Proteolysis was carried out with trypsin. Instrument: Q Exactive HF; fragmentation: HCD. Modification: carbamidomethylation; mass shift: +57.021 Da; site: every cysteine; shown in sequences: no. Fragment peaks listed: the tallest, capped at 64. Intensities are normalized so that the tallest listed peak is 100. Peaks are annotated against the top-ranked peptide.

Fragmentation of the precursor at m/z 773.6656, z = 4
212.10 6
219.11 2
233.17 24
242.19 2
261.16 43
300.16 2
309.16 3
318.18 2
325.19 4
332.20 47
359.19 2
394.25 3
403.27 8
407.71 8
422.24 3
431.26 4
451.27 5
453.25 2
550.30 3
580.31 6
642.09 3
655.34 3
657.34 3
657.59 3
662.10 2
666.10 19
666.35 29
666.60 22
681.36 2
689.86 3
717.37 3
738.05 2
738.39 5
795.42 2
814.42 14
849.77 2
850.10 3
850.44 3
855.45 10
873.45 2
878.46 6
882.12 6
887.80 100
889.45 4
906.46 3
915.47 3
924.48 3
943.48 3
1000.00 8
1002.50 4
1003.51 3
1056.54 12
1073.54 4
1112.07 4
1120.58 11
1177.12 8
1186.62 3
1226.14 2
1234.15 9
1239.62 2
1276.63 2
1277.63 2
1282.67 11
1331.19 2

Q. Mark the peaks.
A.
451.27  y(3) +LYR
580.31  y(4) +E
717.37  y(5) +H
359.19  y(5)++
814.42  y(6) +P
407.71  y(6)++
915.47  y(7) +T
1002.50  y(8) +S
1073.54  y(9) +A
1186.62  y(10) +I
878.46  y(15)++
1000.00  y(17)++ +NE
1056.54  y(18)++ +L
1120.58  y(19)++ +Q
1177.12  y(20)++ +L
1234.15  y(21)++ +N
1282.67  y(22)++ +P
855.45  y(22)+++
1331.19  y(23)++ +P
887.80  y(23)+++
261.16  b(2) +LF
332.20  b(3) +A
431.26  b(4) +V
1112.07  y(19)-NH3++
233.17  a(2)
403.27  a(4)
212.10  internal-PN
219.11  internal-FA
300.16  internal-DIA
309.16  internal-PPN
318.18  internal-FAV
325.19  internal-PNL
422.24  internal-PPNL
453.25  internal-PNLQ
550.30  internal-PPNLQ

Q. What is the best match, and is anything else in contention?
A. LFAVPPNLQLNEQGLRDIASTPHELYR
Match confidence: 99%
Runners-up: n/a